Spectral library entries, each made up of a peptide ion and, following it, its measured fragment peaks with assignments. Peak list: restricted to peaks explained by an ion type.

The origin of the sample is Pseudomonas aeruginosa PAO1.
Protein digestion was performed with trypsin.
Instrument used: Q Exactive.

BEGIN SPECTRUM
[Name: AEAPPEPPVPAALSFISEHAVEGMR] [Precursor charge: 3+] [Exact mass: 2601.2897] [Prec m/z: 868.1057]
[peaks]
169.097[169] = internal AP
173.093[86] = a2
175.118[218] = y1
195.111[182] = internal PP
199.108[84] = internal PE-CO
201.086[360] = b2
227.102[128] = internal PE
229.117[111] = internal VE
240.133[100] = internal PAA
272.122[127] = b3
294.180[454] = internal PPV
324.153[625] = internal PPE
363.180[198] = y3
508.233[126] = y9^2
591.285[198] = y5
617.327[207] = internal PPEPPV
662.325[174] = y6
777.734[735] = y22^3
799.384[313] = y7
1004.518[999] = y19^2
1015.466[469] = y9
1128.546[398] = y10
1362.645[399] = y12
1714.848[355] = y16
1715.860[419] = y16 13C
END SPECTRUM
Confidence in the match: very strong, 99%